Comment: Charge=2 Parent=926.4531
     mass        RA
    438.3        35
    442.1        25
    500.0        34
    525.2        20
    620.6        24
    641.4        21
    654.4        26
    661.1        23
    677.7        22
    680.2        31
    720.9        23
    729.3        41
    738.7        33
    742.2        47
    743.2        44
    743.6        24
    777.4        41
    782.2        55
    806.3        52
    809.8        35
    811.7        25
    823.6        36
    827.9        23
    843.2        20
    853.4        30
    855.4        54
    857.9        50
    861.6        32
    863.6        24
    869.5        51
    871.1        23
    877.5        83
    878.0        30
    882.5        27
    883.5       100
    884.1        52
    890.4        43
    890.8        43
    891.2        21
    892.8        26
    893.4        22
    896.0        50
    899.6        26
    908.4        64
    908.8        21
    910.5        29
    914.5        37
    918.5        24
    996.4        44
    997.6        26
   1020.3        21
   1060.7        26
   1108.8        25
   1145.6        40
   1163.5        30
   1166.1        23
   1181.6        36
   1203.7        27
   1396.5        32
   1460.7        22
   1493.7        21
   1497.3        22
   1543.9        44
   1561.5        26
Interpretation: VVSVASQGQIYADDGAGSK, very likely
Error: -5.1 ppm | Explained intensity: 18% | Bond coverage: 5 of 18 | Organism: Prymnesium parvum | Stretches of unproven order: V1-A5, S6-Q7, G8-Q9, Y11-A12, D13-K19
Ions assigned: 883.5 is y(9), 442.1 is y(9)²⁺, 996.4 is y(10), 1181.6 is y(12), 1396.5 is y(14), 1203.7 is b(12), 1163.5 is y(12)-H2O, 438.3 is b(5)-H2O, 525.2 is b(6)-H2O, 654.4 is b(7)-NH3, 997.6 is y(10)+i

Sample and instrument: The sample comes from Prymnesium parvum. Experimental condition: strain: 12B1; material: lyophilized cell pellet; extract: tryptic peptides (urea/SDS lysate). Peptides were generated by digestion with trypsin. MS/MS on Orbitrap Fusion, fragmentation by CID. MS2 resolution: low (0.5 m/z tolerance).